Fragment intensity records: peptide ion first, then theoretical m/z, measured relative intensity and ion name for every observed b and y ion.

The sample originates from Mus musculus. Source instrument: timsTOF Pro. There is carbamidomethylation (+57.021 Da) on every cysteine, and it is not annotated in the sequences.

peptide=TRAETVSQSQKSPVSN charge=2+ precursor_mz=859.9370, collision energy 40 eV
416.214 : 65% [y4]
503.246 : 93% [y5]
559.283 : 60% [b5]
658.352 : 71% [b6]
873.442 : 100% [b8]
960.474 : 37% [b9]
974.490 : 13% [y9]

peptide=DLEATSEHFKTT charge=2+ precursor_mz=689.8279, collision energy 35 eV
349.208 : 6% [y3]
358.161 : 100% [b3]
429.198 : 55% [b4]
496.277 : 7% [y4]
530.246 : 15% [b5]
617.278 : 32% [b6]
633.336 : 60% [y5]
762.378 : 16% [y6]
849.410 : 78% [y7]
883.379 : 31% [b8]
950.458 : 62% [y8]
1021.495 : 34% [y9]
1030.448 : 36% [b9]

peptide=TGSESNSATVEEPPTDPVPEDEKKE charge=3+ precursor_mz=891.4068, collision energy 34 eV
375.151 : 19% [b4]
389.185 : 62% [y6(2+)]
437.711 : 48% [y7(2+)]
462.183 : 34% [b5]
533.293 : 44% [y4]
535.772 : 63% [y9(2+)]
576.226 : 48% [b6]
663.258 : 29% [b7]
692.336 : 78% [y12(2+)]
734.295 : 20% [b8]
740.862 : 100% [y13(2+)]
777.362 : 46% [y6]
805.383 : 45% [y14(2+)]
835.343 : 8% [b9]
869.905 : 54% [y15(2+)]
874.415 : 52% [y7]
919.439 : 66% [y16(2+)]
1005.481 : 41% [y18(2+)]
1048.997 : 40% [y19(2+)]
1063.454 : 65% [b11]
1070.536 : 38% [y9]

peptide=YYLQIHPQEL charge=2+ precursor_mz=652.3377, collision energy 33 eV
327.134 : 86% [b2]
389.203 : 40% [y3]
440.218 : 38% [b3]
486.256 : 98% [y4]
568.277 : 28% [b4]
623.315 : 40% [y5]
681.361 : 14% [b5]
736.399 : 50% [y6]
818.420 : 30% [b6]
864.457 : 73% [y7]
915.472 : 5% [b7]
977.541 : 100% [y8]
1043.531 : 20% [b8]

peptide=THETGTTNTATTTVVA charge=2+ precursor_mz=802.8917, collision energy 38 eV
368.156 : 44% [b3]
389.239 : 81% [y4]
469.204 : 56% [b4]
526.226 : 40% [b5]
591.335 : 74% [y6]
627.273 : 26% [b6]
728.321 : 66% [b7]
842.364 : 45% [b8]
943.412 : 100% [b9]
1014.449 : 95% [b10]

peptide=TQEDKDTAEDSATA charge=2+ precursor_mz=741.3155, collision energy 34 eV
464.199 : 100% [y5]
593.241 : 24% [y6]
602.278 : 50% [b5]
664.278 : 10% [y7]
818.353 : 79% [b7]
889.390 : 31% [b8]
1008.448 : 59% [y10]
1018.432 : 24% [b9]

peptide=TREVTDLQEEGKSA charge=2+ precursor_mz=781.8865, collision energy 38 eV
362.203 : 76% [y4]
491.246 : 41% [y5]
620.289 : 45% [y6]
702.342 : 35% [b6]
943.484 : 27% [b8]
1072.527 : 100% [b9]

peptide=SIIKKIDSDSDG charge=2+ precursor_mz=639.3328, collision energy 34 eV
314.207 : 52% [b3]
442.302 : 27% [b4]
480.157 : 48% [y5]
570.397 : 40% [b5]
595.184 : 61% [y6]
683.481 : 30% [b6]
708.268 : 46% [y7]
798.508 : 50% [b7]
836.363 : 96% [y8]
885.540 : 39% [b8]
964.458 : 100% [y9]
1000.567 : 60% [b9]
1077.542 : 54% [y10]

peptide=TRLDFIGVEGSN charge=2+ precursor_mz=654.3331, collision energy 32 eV
406.157 : 100% [y4]
486.267 : 82% [b4]
562.247 : 65% [y6]
633.336 : 11% [b5]
675.331 : 21% [y7]
746.420 : 77% [b6]
803.441 : 43% [b7]
902.509 : 69% [b8]
1031.552 : 40% [b9]
1088.573 : 20% [b10]

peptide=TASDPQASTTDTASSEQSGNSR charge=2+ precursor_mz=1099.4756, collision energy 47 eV
375.151 : 71% [b4]
648.306 : 73% [y6]
671.299 : 61% [b7]
758.332 : 56% [b8]
777.349 : 52% [y7]
859.379 : 92% [b9]
864.381 : 75% [y8]
951.413 : 100% [y9]
960.427 : 12% [b10]
1022.450 : 79% [y10]
1075.454 : 65% [b11]

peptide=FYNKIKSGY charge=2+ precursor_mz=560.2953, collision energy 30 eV
311.139 : 20% [b2]
326.135 : 13% [y3]
425.182 : 31% [b3]
454.230 : 41% [y4]
553.277 : 44% [b4]
567.314 : 56% [y5]
666.361 : 34% [b5]
695.409 : 56% [y6]
794.456 : 23% [b6]
809.452 : 100% [y7]
881.488 : 15% [b7]
938.509 : 7% [b8]
972.515 : 10% [y8]

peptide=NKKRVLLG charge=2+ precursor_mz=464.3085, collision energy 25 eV
527.341 : 60% [b4]
557.377 : 11% [y5]
626.410 : 39% [b5]
685.472 : 100% [y6]
739.494 : 40% [b6]
813.567 : 74% [y7]